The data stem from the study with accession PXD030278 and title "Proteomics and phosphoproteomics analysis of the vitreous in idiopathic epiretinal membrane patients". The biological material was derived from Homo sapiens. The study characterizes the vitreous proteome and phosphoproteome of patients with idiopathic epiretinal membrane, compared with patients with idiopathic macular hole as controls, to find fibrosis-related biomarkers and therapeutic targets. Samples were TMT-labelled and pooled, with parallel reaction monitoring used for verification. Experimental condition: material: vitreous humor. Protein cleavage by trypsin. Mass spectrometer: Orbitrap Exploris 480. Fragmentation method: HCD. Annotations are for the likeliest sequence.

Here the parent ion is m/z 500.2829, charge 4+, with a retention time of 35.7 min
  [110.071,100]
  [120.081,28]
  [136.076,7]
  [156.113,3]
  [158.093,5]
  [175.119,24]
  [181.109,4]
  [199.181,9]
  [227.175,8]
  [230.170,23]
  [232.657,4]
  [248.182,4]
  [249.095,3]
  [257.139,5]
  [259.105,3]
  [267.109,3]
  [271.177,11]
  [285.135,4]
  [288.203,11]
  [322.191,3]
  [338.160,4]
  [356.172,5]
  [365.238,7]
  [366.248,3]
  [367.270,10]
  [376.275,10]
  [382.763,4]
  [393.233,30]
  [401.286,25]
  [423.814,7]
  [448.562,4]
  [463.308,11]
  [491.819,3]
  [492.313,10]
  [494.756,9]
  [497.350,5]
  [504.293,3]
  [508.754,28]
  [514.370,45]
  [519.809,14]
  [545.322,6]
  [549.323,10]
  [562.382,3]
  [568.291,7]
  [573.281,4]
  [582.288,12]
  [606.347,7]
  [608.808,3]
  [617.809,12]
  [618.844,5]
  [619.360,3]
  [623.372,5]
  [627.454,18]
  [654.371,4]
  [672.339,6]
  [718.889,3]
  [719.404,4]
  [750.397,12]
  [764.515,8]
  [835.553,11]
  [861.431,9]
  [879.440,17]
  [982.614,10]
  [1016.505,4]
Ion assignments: no ion series assigned
Leading candidate: not identified
Observed mass: 1997.102 Da